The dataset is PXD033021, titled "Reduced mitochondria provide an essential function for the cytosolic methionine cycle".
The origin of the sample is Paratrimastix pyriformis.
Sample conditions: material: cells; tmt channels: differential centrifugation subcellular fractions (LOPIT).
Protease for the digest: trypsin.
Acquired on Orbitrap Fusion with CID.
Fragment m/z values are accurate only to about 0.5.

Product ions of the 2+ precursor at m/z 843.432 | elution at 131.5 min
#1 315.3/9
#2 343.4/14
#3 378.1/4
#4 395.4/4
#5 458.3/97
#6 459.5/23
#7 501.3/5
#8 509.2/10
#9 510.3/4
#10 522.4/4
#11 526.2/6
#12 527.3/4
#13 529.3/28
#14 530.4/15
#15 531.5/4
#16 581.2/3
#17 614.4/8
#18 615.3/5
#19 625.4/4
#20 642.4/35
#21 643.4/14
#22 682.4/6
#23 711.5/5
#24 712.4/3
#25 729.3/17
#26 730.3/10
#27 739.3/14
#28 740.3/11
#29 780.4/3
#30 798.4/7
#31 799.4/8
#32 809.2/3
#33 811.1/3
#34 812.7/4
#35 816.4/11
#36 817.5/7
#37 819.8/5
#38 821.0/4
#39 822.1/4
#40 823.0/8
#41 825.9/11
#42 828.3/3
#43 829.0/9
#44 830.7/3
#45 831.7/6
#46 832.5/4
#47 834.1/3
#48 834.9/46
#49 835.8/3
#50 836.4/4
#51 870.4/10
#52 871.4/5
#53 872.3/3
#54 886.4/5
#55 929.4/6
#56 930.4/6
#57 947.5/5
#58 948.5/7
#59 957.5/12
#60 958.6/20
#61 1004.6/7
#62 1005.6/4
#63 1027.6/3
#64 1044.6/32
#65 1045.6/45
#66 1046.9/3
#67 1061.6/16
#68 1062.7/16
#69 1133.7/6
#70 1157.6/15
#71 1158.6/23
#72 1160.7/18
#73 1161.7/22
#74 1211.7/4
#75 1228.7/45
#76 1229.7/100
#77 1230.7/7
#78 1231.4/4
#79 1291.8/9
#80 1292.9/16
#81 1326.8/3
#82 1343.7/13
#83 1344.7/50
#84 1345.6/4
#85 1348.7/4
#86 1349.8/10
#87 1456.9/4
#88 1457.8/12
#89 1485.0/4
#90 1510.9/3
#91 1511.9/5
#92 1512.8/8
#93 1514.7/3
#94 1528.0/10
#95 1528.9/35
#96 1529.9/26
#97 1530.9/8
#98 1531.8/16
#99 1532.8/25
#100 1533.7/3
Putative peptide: (tmt)-LDALSSMGGVMGYR (prob. 99%)
Theoretical neutral mass: 1684.8480 Da
Share of listed intensity explained: 46%
Bond coverage: 13 of 13
Protein match: NAD(P) transhydrogenase, mitochondrial (PAPYR_8461, B0F474)
Protein positions: 668-681
Taxon: Paratrimastix pyriformis
Measured neutral mass: 1684.849 Da
Order not shown by the fragments: none
Peak annotations:
| m/z | ion |
|---|---|
| 458.3 | b2 |
| 834.9 | precursor-H2O 2+ |
| 1228.7 | y12 |
| 642.4 | b4 |
| 1044.6 | y10 |
| 529.3 | b3 |
| 459.5 | b2 iso1 |
| 1160.7 | b10 |
| 1061.6 | b9 |
| 1157.6 | y11 |
| 643.4 | b4 iso1 |
| 739.3 | y7 |
| 343.4 | b1 |
| 1343.7 | y13 |
| 957.5 | y9 |
| 816.4 | b6 |
| 870.4 | y8 |
| 509.2 | y4-NH3 |
| 1291.8 | b11 |
| 315.3 | a1 |
| 614.4 | a4 |
| 1004.6 | b8 |
| 817.5 | b6 iso1 |
| 798.4 | b6-H2O |
| 682.4 | y6 |
| 526.2 | y4 |
| 929.4 | b7-H2O |
| 711.5 | b5-H2O |
| 871.4 | y8 iso1 |
| 947.5 | b7 |
| 501.3 | a3 |
| 1511.9 | b13 |
| 1211.7 | y12-NH3 |
| 395.4 | y3 |
| 625.4 | y5 |
| 378.1 | y3-NH3 |
| 510.3 | y4-NH3 iso1 |
| 1005.6 | b8 iso1 |
| 1348.7 | b12 |
| 712.4 | b5-H2O iso1 |